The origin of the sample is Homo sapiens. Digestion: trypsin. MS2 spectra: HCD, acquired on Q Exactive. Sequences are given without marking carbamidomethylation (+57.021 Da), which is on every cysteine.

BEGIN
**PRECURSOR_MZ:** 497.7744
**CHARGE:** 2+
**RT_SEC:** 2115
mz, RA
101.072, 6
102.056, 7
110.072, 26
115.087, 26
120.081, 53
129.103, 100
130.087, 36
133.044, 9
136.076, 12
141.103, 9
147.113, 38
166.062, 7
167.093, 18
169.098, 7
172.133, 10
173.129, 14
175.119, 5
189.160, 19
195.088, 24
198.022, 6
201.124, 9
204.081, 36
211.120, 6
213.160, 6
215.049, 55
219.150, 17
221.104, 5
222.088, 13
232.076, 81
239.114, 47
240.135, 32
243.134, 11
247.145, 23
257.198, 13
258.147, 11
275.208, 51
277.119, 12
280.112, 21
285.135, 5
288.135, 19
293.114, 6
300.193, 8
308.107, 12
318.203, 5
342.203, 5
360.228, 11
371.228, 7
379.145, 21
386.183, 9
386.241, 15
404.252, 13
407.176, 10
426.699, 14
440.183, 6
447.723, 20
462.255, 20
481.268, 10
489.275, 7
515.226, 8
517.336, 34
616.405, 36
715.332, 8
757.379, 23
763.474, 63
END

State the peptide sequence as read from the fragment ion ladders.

Neutral precursor mass: 993.534 Da, from m/z 497.7744 at charge 2+.

From a start of water plus a proton (19.018), the y ions read from the C-terminal end:
y1 147.113: +128.095 = K
y2 275.208: +128.095 = K
y3 404.252: +129.044 = E
y4 517.336: +113.084 = L/I
y5 616.405: +99.069 = V
y6 763.474: +147.069 = F
Difference between MH+ and the last y ion: 231.07 = perhaps A + C(+57.02) (order unknown)

Reading the b ions from the N-terminus, with a proton (1.007) as the start:
b2 232.076: +231.069 = perhaps A + C(+57.02) (order unknown)
b3 379.145: +147.069 = F

Partial sequence: [231.069 Da]FVLEKK. L is written for L/I.

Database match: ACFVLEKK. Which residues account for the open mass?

231.069 = AC(cam) (calculated 231.068)
The whole peptide comes to 993.532 Da, against 993.534 measured.

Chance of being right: 0.99
Assigned peaks: 147.113 [y1] | 275.208 [y2] | 404.252 [y3] | 517.336 [y4] | 616.405 [y5] | 763.474 [y6] | 462.255 [y7++] | 232.076 [b2] | 379.145 [b3] | 129.103 [y1-H2O] | 130.087 [y1-NH3] | 257.198 [y2-H2O] | 386.241 [y3-H2O] | 300.193 [y5-NH3++] | 204.081 [a2] | 342.203 [int VLE] | 360.228 [int FVL] | 371.228 [int LEK] | 407.176 [int CFV] | 489.275 [int FVLE] | 102.056 [E immonium] | 120.081 [F immonium] | 133.044 [C(cam) immonium]